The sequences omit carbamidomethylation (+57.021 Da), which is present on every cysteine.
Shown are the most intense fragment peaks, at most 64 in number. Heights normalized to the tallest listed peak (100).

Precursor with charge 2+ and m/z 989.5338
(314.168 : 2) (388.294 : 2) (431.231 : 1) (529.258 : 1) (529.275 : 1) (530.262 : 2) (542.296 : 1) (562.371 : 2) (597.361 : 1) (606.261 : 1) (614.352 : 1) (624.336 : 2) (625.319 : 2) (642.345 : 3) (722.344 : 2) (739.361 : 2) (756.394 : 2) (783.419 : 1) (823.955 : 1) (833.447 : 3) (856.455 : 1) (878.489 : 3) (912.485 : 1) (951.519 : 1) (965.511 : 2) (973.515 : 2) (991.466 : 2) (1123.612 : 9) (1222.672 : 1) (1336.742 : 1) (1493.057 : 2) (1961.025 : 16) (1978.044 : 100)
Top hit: ELATNLNVGTSSSAASSLKK [fairly high]
Modifications: none
Formula: C82H144N24O32
Bond coverage: 9 of 19
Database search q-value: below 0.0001
Residues whose order the peaks leave open: E1-A3, T4-N5, S12-S17, L18-K20
Matched peaks:
314.168: b3
388.294: y3
529.258: b5
614.352: a6
624.336: b6-H2O
625.319: b6-NH3
642.345: b6
739.361: b7-NH3
756.394: b7
823.955: y17-H2O 2+
878.489: y9
912.485: b9
965.511: y10
1123.612: y12
1222.672: y13
1978.044: p

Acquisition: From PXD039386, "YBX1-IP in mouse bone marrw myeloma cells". The sample originates from Mus musculus. Proteins interacting with YBX1 were immunoprecipitated from total lysate of mouse bone marrow myeloma cells using a YBX1 antibody and identified by mass spectrometry. Conditions of this sample: material: bone marrow myeloma cells; treatment: immunoprecipitation with anti-YBX1 antibody; extract: YBX1 immunoprecipitate, in-gel trypsin digest. The peptides result from digestion with trypsin. Run on Q Exactive HF, fragmented with CID.